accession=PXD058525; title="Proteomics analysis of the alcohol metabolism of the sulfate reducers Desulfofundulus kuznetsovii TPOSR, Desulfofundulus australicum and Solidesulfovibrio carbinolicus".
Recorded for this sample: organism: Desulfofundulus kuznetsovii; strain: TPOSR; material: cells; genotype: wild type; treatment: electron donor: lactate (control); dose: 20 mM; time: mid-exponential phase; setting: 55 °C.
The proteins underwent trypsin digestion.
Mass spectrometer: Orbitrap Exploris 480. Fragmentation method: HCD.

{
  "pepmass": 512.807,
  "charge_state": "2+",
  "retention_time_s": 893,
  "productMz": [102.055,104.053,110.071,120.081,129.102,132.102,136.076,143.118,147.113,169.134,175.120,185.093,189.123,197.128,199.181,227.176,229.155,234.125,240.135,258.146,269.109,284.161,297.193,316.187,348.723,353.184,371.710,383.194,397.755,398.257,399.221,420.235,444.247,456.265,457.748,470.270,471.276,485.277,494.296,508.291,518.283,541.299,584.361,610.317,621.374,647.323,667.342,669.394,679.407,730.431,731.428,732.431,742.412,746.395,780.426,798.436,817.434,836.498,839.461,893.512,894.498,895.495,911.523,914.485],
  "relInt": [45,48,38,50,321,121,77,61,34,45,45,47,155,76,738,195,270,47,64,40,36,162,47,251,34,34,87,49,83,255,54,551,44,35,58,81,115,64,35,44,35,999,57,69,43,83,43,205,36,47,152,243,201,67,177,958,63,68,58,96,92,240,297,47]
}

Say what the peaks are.
132.102 is y1 | 189.123 is y2 | 444.247 is y5 | 541.299 is y6 | 669.394 is y7 | 798.436 is y8 | 911.523 is y9 | 456.265 is y9^2+ | 227.176 is b2 | 836.498 is b8 | 893.512 is b9 | 780.426 is y8-18 | 894.498 is y9-17 | 199.181 is a2 | 185.093 is internal-PS | 240.135 is internal-EK-18 | 258.146 is internal-EK | 353.184 is internal-PPSA | 102.055 is imm. E

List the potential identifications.
1) IIEKPPSAGL | 0.99

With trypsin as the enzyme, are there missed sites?
No missed cleavages.

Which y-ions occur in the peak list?
y1, y2, y5, y6, y7, y8 and y9.

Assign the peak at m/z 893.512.
The annotation at m/z 893.512 is b9, which stands for the first 9 residues (IIEKPPSAG), charge 1+.